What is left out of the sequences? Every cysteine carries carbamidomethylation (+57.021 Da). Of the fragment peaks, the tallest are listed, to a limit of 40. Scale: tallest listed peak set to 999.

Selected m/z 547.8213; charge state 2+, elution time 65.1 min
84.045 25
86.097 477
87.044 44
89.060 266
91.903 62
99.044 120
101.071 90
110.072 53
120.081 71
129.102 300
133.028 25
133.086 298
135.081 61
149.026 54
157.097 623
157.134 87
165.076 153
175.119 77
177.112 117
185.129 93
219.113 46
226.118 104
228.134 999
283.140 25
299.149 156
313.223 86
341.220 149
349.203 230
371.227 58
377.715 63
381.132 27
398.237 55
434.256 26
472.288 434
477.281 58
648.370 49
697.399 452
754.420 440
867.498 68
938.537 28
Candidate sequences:
1) (carb)-LALGPQPSLR: 99%
Protein match: SH3 and multiple ankyrin repeat domains protein 1 (SHANK1, Q9Y566) | Precursor neutral mass: 1093.628 Da | Order not fixed by the main ion series: P5-Q6, P7-L9
Annotated peaks: y1 175.119, y4 472.288, y6 697.399, y6 2+ 349.203, y7 754.420, y7 2+ 377.715, y8 867.498, y8 2+ 434.256, y9 938.537, b1 157.097, b2 228.134, b3 341.220, b4 398.237, b5-H2O 477.281, a1 129.102, a3 313.223, internal AL-CO 157.134, internal AL 185.129, internal PQ 226.118, internal GPQ 283.140, Q-NH3 immonium 84.045, L/I immonium 86.097, Q immonium 101.071

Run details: This sample is of Homo sapiens origin. Proteins were subjected to digestion with trypsin. Fragmentation | HCD.